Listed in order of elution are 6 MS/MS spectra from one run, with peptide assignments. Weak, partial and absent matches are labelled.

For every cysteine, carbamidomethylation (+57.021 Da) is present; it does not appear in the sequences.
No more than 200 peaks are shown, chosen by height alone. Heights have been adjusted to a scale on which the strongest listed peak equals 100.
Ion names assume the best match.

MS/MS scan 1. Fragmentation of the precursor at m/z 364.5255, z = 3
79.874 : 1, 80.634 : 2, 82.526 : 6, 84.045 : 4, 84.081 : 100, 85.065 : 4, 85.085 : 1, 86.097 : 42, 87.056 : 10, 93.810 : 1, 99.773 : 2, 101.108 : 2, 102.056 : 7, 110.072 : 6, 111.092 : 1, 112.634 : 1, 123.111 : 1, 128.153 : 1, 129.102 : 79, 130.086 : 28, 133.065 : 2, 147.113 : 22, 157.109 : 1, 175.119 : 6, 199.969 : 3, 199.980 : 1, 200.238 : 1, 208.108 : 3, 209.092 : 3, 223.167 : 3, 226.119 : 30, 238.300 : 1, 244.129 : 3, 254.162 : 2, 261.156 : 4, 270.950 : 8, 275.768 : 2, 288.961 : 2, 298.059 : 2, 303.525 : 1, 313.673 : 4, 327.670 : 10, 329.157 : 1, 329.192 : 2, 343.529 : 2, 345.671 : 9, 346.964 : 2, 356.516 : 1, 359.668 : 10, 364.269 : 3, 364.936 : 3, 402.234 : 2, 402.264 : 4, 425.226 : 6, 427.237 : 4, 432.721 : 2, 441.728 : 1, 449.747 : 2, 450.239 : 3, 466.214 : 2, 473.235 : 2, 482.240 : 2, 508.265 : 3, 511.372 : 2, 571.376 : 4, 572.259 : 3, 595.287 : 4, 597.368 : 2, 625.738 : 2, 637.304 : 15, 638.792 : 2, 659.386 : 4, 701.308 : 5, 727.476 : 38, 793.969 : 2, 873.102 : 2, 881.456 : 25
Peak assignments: 147.113 (y1 +K) | 261.156 (y2 +N) | 157.109 (b2^2 +RR) | 359.668 (b5^2 +EM[+15.9949]E) | 473.235 (b7^2 +IN) | 129.102 (y1-H2O) | 130.086 (y1-NH3) | 244.129 (y2-NH3) | 425.226 (b3-NH3) | 572.259 (b4-NH3) | 701.308 (b5-NH3) | 881.456 (b7-CH4SO) | 84.045 (imm(E-H2O)) | 84.081 (imm(K-NH3)) | 86.097 (imm(L/I)) | 87.056 (imm(N)) | 101.108 (imm(K)) | 102.056 (imm(E)) | 85.085 (imm(K-NH3) 13C)
Match: RREM[+15.9949]EINK
Confidence: 70%
Lower-ranked matches: another sequence or form (prob. 30%)

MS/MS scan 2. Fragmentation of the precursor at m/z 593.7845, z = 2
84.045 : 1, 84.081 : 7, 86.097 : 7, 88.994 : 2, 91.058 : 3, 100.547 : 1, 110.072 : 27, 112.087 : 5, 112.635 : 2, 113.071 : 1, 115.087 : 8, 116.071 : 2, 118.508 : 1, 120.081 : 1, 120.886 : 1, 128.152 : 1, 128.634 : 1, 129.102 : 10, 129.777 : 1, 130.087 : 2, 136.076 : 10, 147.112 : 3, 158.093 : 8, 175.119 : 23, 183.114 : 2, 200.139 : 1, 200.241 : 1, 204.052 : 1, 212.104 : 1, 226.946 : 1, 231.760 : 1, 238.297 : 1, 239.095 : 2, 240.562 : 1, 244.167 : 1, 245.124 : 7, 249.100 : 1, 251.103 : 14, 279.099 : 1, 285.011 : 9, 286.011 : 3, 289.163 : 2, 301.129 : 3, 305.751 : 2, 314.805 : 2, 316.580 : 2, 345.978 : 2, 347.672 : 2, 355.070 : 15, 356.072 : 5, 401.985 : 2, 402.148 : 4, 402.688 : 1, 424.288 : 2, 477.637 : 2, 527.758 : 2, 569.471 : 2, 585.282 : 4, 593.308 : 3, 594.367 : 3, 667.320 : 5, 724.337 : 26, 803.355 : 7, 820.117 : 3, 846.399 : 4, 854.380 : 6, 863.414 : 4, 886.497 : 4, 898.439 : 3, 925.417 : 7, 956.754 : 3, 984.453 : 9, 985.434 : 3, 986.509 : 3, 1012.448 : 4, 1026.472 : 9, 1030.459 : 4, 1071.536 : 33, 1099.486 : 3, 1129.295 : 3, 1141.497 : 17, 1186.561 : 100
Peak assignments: nothing assigned
Match: unassigned

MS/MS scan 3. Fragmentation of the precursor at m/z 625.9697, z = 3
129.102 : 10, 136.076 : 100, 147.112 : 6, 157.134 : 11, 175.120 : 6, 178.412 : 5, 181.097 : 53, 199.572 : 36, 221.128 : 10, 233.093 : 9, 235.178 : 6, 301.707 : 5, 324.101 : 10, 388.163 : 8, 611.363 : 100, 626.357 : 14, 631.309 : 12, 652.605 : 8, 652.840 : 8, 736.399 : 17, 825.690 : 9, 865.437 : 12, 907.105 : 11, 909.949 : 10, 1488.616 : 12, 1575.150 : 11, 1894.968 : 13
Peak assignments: 147.112 (y1 +K) | 611.363 (y5) | 652.840 (y12^2) | 324.101 (b2 +YC) | 129.102 (y1-H2O) | 136.076 (imm(Y))
Match: YCTFGASVNQHPNRPK
Confidence: 85%
Lower-ranked matches: another sequence or form (prob. 15%)
Modifications: only the fixed ones | Mass error: +1.4 ppm | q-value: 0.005

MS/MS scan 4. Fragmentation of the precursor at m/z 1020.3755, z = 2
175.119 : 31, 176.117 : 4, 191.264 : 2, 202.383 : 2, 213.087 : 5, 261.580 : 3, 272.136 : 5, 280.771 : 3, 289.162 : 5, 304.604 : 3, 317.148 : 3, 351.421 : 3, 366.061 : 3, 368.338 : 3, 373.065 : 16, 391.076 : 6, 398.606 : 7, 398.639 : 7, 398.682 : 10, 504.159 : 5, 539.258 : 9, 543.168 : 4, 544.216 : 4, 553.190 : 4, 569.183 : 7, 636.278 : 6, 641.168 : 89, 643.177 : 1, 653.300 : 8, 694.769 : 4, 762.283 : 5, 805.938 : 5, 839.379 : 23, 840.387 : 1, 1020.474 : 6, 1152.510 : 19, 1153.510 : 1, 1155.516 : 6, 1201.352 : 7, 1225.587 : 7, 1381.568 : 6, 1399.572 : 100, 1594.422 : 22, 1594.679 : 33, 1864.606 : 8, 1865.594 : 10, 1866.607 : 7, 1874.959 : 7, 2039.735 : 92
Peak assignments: nothing assigned
Match: no confident match

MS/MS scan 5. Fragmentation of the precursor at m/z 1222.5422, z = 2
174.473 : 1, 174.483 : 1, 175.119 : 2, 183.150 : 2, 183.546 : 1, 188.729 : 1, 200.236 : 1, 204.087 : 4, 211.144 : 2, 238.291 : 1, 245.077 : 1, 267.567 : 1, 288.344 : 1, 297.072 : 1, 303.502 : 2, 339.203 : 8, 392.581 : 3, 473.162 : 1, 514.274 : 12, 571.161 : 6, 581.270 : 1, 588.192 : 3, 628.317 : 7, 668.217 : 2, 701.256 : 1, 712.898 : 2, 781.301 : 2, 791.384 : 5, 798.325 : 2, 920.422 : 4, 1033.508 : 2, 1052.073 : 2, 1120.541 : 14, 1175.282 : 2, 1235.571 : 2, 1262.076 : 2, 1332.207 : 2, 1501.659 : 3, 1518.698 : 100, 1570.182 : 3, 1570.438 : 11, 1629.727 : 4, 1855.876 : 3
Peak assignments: nothing assigned
Match: none found

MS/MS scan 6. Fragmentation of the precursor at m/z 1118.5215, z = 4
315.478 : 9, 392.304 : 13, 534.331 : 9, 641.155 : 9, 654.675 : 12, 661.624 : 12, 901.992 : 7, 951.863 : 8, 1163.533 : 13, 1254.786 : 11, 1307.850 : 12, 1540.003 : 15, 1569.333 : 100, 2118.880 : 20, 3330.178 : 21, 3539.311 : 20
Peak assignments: nothing assigned
Match: no peptide assigned

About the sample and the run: The origin of the sample is Schistosoma mansoni. Sample conditions: material: esophageal fragment; time: adult, 45 days after mouse infection. The proteins had been digested by trypsin.